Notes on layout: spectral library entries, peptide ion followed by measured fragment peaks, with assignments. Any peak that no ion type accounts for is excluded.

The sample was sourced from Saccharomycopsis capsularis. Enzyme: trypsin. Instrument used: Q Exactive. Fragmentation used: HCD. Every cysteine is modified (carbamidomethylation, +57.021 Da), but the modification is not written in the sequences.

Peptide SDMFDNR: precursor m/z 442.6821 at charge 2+
104.053, int 472 immonium M
120.081, int 136 immonium F
175.071, int 278 a2
175.119, int 205 y1
203.066, int 282 b2
272.135, int 195 y2-NH3
289.161, int 999 y2
316.094, int 52 b3-H2O
334.105, int 53 b3
404.188, int 145 y3
551.253, int 383 y4
682.293, int 219 y5
Estimated confidence: 0.98

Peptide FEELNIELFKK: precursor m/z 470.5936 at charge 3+
102.055, int 126 immonium E
120.081, int 999 immonium F
129.102, int 362 y1-H2O
130.086, int 54 y1-NH3
147.112, int 107 y1
200.139, int 44 internal-LN-CO
215.138, int 129 internal-EL-CO
225.123, int 45 internal-EL-H2O
228.134, int 78 internal-LN
231.095, int 37 internal-EE-CO
241.080, int 31 internal-EE-H2O
243.133, int 70 internal-EL
249.122, int 217 a2
257.197, int 23 y2-H2O
259.092, int 50 internal-EE
275.207, int 91 y2
276.170, int 109 internal-FK
277.117, int 156 b2
323.698, int 19 y5-H2O^2
339.166, int 62 internal-ELN-H2O
357.174, int 43 internal-ELN
372.176, int 17 internal-EEL
389.247, int 17 y6^2
406.160, int 76 b3
422.274, int 73 y3
535.359, int 88 y4
633.282, int 19 b5
646.387, int 34 y5-H2O
664.400, int 103 y5
777.482, int 41 y6
874.495, int 15 y7-NH3
891.524, int 45 y7
Estimated confidence: 0.99

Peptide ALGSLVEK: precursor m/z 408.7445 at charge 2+
102.055, int 22 immonium E
129.102, int 240 y1-H2O
130.086, int 161 y1-NH3
143.117, int 44 internal-LG-CO
147.112, int 201 y1
157.133, int 999 a2
171.112, int 24 internal-LG
173.128, int 62 internal-SL-CO
185.128, int 158 b2
185.165, int 44 internal-LV-CO
201.122, int 67 internal-SL
213.159, int 29 internal-LV
229.118, int 30 internal-VE
258.144, int 341 y2-H2O
276.154, int 151 y2
357.211, int 60 y3-H2O
375.222, int 98 y3
488.305, int 34 y4
575.337, int 31 y5
614.349, int 39 y6-H2O
632.359, int 486 y6
745.445, int 31 y7
Estimated confidence: 0.99

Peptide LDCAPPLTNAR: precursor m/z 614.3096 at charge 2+
133.042, int 247 immonium C(cam)
158.092, int 50 y1-NH3
175.118, int 153 y1
201.122, int 77 a2
229.117, int 107 b2
336.194, int 164 y6^2
361.151, int 36 a3
384.720, int 579 y7^2
389.147, int 199 b3
461.242, int 54 y4
574.325, int 38 y5
671.380, int 286 y6
751.405, int 65 y7-NH3
768.432, int 999 y7
839.469, int 171 y8
999.500, int 70 y9
Estimated confidence: 0.99

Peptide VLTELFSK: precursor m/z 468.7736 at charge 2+
101.107, int 13 immonium K
102.055, int 22 immonium E
120.081, int 102 immonium F
129.102, int 157 y1-H2O
130.086, int 52 y1-NH3
147.112, int 111 y1
185.164, int 999 a2
187.144, int 20 internal-LT-CO
197.127, int 23 internal-LT-H2O
203.102, int 85 internal-TE-CO
213.087, int 25 internal-TE-H2O
213.159, int 200 b2
215.138, int 41 internal-LT
216.134, int 63 y2-H2O
231.097, int 343 internal-TE
233.164, int 51 internal-LF-CO
234.144, int 308 y2
235.107, int 17 internal-FS
243.133, int 25 internal-EL
261.159, int 45 internal-LF
326.171, int 44 internal-LTE-H2O
344.180, int 260 internal-LTE
348.191, int 28 internal-LFS
363.199, int 26 y3-H2O
372.191, int 12 internal-ELF-H2O
381.212, int 288 y3
390.203, int 19 internal-ELF
410.233, int 29 y7-H2O^2
459.765, int 13 parent-H2O^2
491.245, int 36 internal-TELF
494.295, int 181 y4
605.323, int 15 y5-H2O
623.335, int 84 y5
706.372, int 26 y6-H2O
724.383, int 486 y6
837.468, int 124 y7
Estimated confidence: 0.99